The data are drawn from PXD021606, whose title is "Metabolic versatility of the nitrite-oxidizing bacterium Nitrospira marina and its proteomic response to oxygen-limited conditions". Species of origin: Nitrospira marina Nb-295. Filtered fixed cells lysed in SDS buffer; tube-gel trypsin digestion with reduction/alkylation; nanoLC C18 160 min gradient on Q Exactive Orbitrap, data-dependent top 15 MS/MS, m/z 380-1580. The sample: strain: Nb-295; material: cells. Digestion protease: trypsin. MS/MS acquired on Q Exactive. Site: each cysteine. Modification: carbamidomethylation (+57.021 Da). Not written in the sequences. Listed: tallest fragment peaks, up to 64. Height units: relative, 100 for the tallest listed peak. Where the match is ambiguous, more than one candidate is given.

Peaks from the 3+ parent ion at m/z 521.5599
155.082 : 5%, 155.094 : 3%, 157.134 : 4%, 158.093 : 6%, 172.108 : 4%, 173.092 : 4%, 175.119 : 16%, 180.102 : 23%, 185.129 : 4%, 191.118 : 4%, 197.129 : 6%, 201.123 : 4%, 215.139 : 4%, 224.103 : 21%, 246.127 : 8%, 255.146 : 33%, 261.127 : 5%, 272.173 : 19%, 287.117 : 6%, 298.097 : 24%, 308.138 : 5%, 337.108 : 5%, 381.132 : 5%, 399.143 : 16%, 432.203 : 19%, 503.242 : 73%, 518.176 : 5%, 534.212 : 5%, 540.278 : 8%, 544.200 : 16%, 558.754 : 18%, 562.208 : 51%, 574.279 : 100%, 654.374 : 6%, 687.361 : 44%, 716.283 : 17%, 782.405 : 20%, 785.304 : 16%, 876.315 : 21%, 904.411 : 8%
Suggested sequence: HCTYPGCLAACPR (99%)
Mods: only the fixed ones | Molecular formula: C64H99N21O19S3 | Calculated mass: 1561.6588 Da | Mass error: -0.6 ppm | Intensity explained: 73% | Backbone bonds with an ion: 11 of 12 | Precursor neutral mass: 1561.658 Da | Peptide ends: one end was not made by the enzyme | Residues the ladder does not order: H1-C2
Fragment annotation:
m/z 155.082: int(PG)
m/z 157.134: int(LA-CO)
m/z 158.093: y1-NH3
m/z 175.119: y1
m/z 185.129: int(LA)
m/z 255.146: y2-NH3
m/z 272.173: y2
m/z 298.097: b2
m/z 381.132: b3-H2O
m/z 399.143: b3
m/z 432.203: y3
m/z 503.242: y4
m/z 534.212: a4
m/z 544.200: b4-H2O
m/z 562.208: b4
m/z 574.279: y5
m/z 687.361: y6
m/z 716.283: b6
m/z 876.315: b7
m/z 904.411: y8